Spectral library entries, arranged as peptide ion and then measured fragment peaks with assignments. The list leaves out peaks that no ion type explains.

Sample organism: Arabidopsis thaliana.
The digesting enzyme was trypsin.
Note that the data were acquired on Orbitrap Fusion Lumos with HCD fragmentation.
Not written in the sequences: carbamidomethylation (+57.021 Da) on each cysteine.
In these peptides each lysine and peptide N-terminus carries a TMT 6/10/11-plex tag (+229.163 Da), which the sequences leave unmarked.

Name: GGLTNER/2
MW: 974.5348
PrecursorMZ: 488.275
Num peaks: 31
112.087 11 R-NH3 immonium
157.109 3 y1-H2O
158.093 17 y1-NH3
175.119 100 y1
216.098 8 int TN
226.083 4 int NE-H2O
230.171 29 whole tag
244.093 6 int NE
259.198 4 a1
287.136 10 y2-NH3
287.192 10 b1
304.162 9 y2
344.214 25 b2
401.179 13 y3-NH3
418.206 6 y3
429.303 30 a3
457.298 65 b3
479.270 14 parent-H2O²⁺
502.227 4 y4-NH3
519.253 8 y4
530.351 10 a4
540.335 16 b4-H2O
558.346 46 b4
632.338 4 y5
644.393 14 a5
654.378 6 b5-H2O
672.389 55 b5
689.359 10 y6
773.436 25 a6
783.417 4 b6-H2O
801.426 27 b6
Est. probability: 99%

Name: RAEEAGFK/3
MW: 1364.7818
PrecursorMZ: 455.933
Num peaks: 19
120.081 38 F immonium
230.171 65 whole tag
293.679 19 b3²⁺
358.202 39 b4²⁺
376.276 100 y1
422.230 15 b6²⁺
440.282 20 b2-NH3
449.932 11 parent-H2O³⁺
523.345 34 y2
569.324 58 b3-NH3
580.366 65 y3
651.403 36 y4
698.367 51 b4-NH3
715.393 16 b4
769.407 10 b5-NH3
780.443 12 y5
826.424 17 b6-NH3
843.455 21 b6
962.524 19 y7-H2O
Est. probability: 90%

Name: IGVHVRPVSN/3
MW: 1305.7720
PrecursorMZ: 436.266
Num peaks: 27
110.071 100 H immonium
133.061 35 y1
203.066 13 y2-NH3
220.093 11 y2
230.171 60 whole tag
237.135 7 int VH
256.177 7 int VR
315.260 12 a1
318.706 19 b4²⁺
343.255 16 b1
393.236 6 int HVR
396.213 7 y7-NH3²⁺
400.277 72 b2
430.591 6 parent-NH3³⁺
446.291 17 b6²⁺
471.350 44 a3
494.819 8 b7²⁺
499.345 95 b3
544.353 11 b8²⁺
555.290 9 y5-NH3
572.317 18 y5
578.863 14 b9-H2O²⁺
587.868 8 b9²⁺
636.405 16 b4
654.358 26 y6-NH3
671.385 34 y6
791.421 6 y7-NH3
Est. probability: 99%